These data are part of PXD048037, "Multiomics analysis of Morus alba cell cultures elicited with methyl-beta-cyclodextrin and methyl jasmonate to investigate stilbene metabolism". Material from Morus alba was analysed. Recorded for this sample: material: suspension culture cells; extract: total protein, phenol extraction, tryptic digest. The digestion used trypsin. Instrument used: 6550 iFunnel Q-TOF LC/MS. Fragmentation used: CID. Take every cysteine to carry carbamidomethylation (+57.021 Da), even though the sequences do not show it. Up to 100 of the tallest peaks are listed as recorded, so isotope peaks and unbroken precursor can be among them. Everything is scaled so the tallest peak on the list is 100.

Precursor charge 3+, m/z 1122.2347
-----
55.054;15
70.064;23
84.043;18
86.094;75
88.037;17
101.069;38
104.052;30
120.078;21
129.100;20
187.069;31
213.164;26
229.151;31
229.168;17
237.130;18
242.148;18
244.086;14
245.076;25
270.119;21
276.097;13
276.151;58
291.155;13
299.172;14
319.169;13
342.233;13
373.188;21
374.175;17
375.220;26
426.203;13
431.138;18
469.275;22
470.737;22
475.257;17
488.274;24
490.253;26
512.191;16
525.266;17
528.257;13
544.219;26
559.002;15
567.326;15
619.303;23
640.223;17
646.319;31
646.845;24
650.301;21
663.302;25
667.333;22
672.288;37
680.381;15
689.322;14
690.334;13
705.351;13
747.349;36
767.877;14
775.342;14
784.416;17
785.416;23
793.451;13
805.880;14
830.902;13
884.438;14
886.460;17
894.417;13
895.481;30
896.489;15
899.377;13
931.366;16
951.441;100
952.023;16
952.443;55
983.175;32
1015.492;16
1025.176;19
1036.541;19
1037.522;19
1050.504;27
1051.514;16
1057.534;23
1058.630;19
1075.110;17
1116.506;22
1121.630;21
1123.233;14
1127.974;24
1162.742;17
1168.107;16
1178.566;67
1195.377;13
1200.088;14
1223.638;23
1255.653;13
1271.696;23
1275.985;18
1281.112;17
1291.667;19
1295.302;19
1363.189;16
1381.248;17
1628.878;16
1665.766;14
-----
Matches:
- GALNLSEVQFLVLDEADQMLQVGFQEDVEK - 0.90
PTMs: none
Elemental formula: C148H234N36O51S
Monoisotopic mass: 3363.6544 Da
Mass error: +8.3 ppm
Cleavages seen: 16 of 29
From protein: DEAD-box ATP-dependent RNA helicase 53 (L484_017721, W9T057)
Precursor neutral mass: 3363.682 Da
Fragment ions:
84.043	immonium E-H2O
86.094	immonium L/I
101.069	a2
104.052	immonium M
120.078	immonium F
129.100	y1-H2O
242.148	b3
276.151	y2
299.172	internal ALN
373.188	internal QML
374.175	y6^2+
375.220	y3
431.138	internal DEAD
469.275	b5
490.253	y4
619.303	y5
646.319	y11^2+
667.333	b7-H2O
747.349	y6
784.416	b8
894.417	y7
951.441	y8
952.443	y8 isotope
1050.504	y9
1051.514	y9 isotope
1178.566	y10
1271.696	b12
1291.667	y11
1628.878	b15
1665.766	y14